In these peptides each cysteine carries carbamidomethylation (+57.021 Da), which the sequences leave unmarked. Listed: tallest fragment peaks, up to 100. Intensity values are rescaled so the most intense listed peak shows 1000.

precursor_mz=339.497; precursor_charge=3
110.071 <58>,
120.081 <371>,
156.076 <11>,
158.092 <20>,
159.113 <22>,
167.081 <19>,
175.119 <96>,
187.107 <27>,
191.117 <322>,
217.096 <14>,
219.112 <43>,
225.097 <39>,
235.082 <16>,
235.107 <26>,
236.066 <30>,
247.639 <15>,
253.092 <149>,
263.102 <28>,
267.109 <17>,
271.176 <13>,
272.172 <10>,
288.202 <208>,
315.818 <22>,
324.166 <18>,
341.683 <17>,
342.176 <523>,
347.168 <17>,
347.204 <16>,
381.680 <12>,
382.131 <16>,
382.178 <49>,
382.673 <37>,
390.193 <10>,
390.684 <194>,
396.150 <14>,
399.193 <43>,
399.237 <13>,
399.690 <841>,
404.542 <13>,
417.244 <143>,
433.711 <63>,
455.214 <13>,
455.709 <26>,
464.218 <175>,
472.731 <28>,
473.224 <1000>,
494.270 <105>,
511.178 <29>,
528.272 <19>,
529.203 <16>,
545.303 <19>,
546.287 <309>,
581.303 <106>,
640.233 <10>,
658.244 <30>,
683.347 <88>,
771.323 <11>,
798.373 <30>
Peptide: AFDHEQ(deam)LR, very strong
Modified residues: deamidation on Q6; Monoisotopic mass: 1015.4723 Da; Backbone bonds with an ion: 7 of 7; Order not shown by the fragments: none
Peak assignments: 473.224 [y7²⁺], 399.690 [y6²⁺], 342.176 [y5²⁺], 120.081 [Imm-F], 191.117 [a2], 546.287 [y4], 288.202 [y2], 390.684 [y6-H2O²⁺], 464.218 [y7-H2O²⁺], 253.092 [int DH], 417.244 [y3], 175.119 [y1], 683.347 [y5], 110.071 [Imm-H], 219.112 [b2], 225.097 [int DH-CO], 798.373 [y6], 511.178 [int DHEQ(deam)], 263.102 [int FD], 235.107 [int FD-CO], 315.818 [y7³⁺], 158.092 [y1-NH3], 528.272 [y4-H2O], 267.109 [int HE], 529.203 [int FDHE], 396.150 [int HEQ(deam)], 271.176 [y2-NH3], 399.237 [y3-H2O]

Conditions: The sample was prepared from Homo sapiens. Protease: trypsin. Method used for fragmentation: HCD.